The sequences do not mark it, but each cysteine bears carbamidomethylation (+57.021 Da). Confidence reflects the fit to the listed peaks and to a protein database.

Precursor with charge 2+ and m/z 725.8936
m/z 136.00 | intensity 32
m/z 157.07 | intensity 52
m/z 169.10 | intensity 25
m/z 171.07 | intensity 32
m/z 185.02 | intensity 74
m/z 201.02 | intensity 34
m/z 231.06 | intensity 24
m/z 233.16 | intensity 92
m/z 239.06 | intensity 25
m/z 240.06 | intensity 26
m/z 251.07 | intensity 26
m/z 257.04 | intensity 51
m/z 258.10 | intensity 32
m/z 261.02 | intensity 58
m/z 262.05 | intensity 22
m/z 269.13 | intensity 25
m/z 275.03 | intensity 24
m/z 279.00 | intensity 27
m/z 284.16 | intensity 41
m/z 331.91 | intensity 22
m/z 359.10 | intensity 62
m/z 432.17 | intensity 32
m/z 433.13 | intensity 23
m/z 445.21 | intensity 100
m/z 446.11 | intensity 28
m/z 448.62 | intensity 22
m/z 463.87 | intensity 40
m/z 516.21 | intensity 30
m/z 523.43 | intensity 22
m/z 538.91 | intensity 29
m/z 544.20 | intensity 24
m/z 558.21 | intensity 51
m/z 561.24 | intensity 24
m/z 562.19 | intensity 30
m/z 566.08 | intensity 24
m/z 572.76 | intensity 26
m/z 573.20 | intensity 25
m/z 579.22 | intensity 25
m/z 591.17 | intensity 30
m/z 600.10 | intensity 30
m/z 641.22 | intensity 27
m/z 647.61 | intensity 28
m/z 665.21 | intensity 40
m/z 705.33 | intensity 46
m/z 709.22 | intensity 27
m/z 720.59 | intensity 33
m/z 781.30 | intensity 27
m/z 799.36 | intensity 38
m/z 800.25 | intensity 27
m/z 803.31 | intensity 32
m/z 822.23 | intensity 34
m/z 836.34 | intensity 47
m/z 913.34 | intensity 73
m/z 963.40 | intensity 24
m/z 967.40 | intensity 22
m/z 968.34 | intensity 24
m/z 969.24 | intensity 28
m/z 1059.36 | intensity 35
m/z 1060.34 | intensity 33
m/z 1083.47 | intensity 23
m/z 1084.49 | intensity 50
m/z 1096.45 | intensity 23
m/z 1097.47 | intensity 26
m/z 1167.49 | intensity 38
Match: IAVAEMMFIGIQK (confidence 0.99)
PTMs: none; Molecular formula: C66H111N15O17S2; Calculated mass: 1449.7724 Da
Fragment matches:
- 445.21: y4
- 185.02: b2
- 157.07: a2
- 257.04: y2-H2O
- 558.21: y5
- 836.34: y7
- 705.33: y6
- 284.16: b3
- 1167.49: y10
- 446.11: y4 isotope
- 275.03: y2
- 1096.45: y9
- 967.40: y8

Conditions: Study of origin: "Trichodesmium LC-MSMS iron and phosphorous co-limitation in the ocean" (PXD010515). This one is from Trichodesmium erythraeum IMS101. The sample: strain: IMS101. Digestion of the proteins employed trypsin. MS used: Orbitrap Fusion. Fragments were measured at unit resolution, so match them within 0.5 m/z.